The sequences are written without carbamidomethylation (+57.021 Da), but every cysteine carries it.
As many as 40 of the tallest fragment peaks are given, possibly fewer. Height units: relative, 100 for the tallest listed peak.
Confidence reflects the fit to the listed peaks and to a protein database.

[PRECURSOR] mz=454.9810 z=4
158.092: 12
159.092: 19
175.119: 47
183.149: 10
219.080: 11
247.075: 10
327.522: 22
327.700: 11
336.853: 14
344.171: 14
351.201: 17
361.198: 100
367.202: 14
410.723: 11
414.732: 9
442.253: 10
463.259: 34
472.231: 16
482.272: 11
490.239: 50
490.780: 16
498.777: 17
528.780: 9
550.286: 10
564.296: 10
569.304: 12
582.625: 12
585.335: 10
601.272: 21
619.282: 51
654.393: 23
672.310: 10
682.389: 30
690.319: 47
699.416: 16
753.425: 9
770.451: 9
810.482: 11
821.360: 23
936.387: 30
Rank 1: APIRDSLKDMAEEWR [0.99]
Mods: none
Molecular formula: C78H125N23O25S
Theoretical neutral mass: 1815.8938 Da
Share of listed intensity explained: 69%
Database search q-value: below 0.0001
Taxon: Ruegeria pomeroyi
Residues whose order the peaks leave open: P2-L7
Marked peaks: 175.119 y1, 361.198 y2, 490.239 y3, 619.282 y4, 690.319 y5, 821.360 y6, 936.387 y7, 582.625 y14+++, 753.425 b7, 498.777 b9++, 564.296 b10++, 158.092 y1-NH3, 344.171 y2-NH3, 472.231 y3-H2O, 601.272 y4-H2O, 672.310 y5-H2O, 219.080 internal DM-CO, 247.075 internal DM, 482.272 internal PIRD, 569.304 internal PIRDS, 682.389 internal PIRDSL, 159.092 immonium W

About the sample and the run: Species listed for the study: Alteromonas macleodii and Ruegeria pomeroyi DSS-3. The sample: strain: DSS-3; material: cells; medium: glucose + acetate. The peptides come from proteins digested with trypsin. Acquired on Orbitrap Fusion.